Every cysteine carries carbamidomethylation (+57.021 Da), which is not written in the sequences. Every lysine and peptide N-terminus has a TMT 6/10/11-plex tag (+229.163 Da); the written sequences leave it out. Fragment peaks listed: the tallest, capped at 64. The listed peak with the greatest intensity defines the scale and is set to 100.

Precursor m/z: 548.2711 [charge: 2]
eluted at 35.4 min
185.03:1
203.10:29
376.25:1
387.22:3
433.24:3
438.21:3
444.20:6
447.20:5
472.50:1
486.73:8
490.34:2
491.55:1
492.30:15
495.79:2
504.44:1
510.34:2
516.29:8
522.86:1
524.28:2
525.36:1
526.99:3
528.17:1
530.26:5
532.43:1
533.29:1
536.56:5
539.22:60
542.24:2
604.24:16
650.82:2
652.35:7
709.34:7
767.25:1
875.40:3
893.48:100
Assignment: VYCGPSPS, probability 0.99
Modifications: only the fixed ones
Elemental formula: C45[13C]4H75N10[15N]O15S
Error: +0.6 ppm
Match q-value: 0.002
Protein's organism: Homo sapiens
Neutral mass: 1094.528 Da
Stretches of unproven order: V1-Y2, P5-S6, P7-S8
Marked peaks:
203.10  y2
444.20  y5
492.30  b2
604.24  y6
652.35  b3
709.34  b4
875.40  b6-H2O

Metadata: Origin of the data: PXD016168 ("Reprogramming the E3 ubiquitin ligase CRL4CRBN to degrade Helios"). The analysed material came from Homo sapiens. The study develops small-molecule molecular glues that reprogram the CRL4-CRBN E3 ligase to degrade the Treg transcription factor Helios. Global proteomics in Jurkat cells treated with DMSO (triplicate) or 1 µM of compound ALV1 or ALV2 for 4 hours assesses degradation selectivity, with all conditions multiplexed in one TMT 11-plex pool analysed as 24 fractions. Sample conditions: run type: fraction series; strain: Jurkat; material: cells; health: T-cell acute lymphoblastic leukemia cell line; time: 4 hours; tmt channels: vehicle (DMSO) x3, ALV1 1 µM, ALV2 1 µM; fraction: 6. Enzyme: trypsin. Spectra were recorded on Orbitrap Fusion Lumos using CID fragmentation.